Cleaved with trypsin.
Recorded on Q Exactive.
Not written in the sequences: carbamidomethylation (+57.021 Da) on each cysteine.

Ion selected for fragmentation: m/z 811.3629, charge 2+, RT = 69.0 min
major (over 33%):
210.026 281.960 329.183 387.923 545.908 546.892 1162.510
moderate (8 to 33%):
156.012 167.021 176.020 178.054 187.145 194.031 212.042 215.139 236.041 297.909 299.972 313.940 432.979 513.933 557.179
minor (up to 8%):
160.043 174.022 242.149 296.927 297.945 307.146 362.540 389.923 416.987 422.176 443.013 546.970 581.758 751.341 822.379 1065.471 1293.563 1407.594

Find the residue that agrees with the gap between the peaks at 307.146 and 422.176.
The step is 115.030; aspartate (D) has residue mass 115.027 and matches it.

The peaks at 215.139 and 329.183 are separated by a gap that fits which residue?
The distance between the peaks is 114.044, which fits the residue mass of asparagine (N), 114.043.

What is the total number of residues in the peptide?
It has 14 residues.

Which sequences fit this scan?
TINMPNEATVEDCK (prob. 0.99)

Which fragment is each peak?
a2	187.145
b2	215.139
y2	307.146
b3	329.183
y3	422.176
y10++	581.758
y6	751.341
y7	822.379
y9	1065.471
y10	1162.510
y11	1293.563
y12	1407.594

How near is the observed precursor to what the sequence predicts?
Theoretical m/z = 811.3635, thus error = -0.7 ppm.

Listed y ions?
y2, y3, y6, y7, y9, y10, y11 and y12.

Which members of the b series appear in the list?
b2 and b3.